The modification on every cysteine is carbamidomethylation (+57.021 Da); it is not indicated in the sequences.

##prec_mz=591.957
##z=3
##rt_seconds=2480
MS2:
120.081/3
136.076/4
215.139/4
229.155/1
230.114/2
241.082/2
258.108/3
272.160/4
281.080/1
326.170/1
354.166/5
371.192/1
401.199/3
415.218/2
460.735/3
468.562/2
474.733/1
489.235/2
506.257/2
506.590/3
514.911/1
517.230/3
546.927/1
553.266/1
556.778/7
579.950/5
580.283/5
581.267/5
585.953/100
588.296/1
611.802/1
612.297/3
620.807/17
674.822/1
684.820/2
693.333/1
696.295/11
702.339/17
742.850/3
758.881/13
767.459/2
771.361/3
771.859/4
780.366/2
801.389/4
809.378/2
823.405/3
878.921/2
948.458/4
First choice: QELYQRFLDGDHGPV
Confidence: high
Molecular formula: C79H116N22O25; Monoisotopic mass: 1772.8482 Da; Cleavages seen: 10 of 14
Fragment ions: {"120.081": "immonium F", "136.076": "immonium Y", "215.139": "y2", "230.114": "a2", "241.082": "b2-NH3", "258.108": "b2", "272.160": "y3", "354.166": "b3-NH3", "371.192": "b3", "401.199": "b6-NH3++", "468.562": "y12+++", "474.733": "b7-NH3++", "506.257": "y13+++", "506.590": "y13+++ 13C", "517.230": "b4-NH3", "556.778": "y10++", "581.267": "y6", "585.953": "prec-H2O+++", "588.296": "b9-H2O++", "611.802": "y11-H2O++", "612.297": "y11-NH3++", "620.807": "y11++", "693.333": "y12-H2O++", "696.295": "y7", "702.339": "y12++", "742.850": "b12-H2O++", "758.881": "y13++", "771.361": "b13-H2O++", "771.859": "b13-NH3++", "780.366": "b13++", "801.389": "b6-NH3", "809.378": "y8", "823.405": "y14++", "948.458": "b7-NH3"}

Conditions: Conditions of this sample: run type: standard. Frag. method: HCD. Origin: chemical peptide synthesis.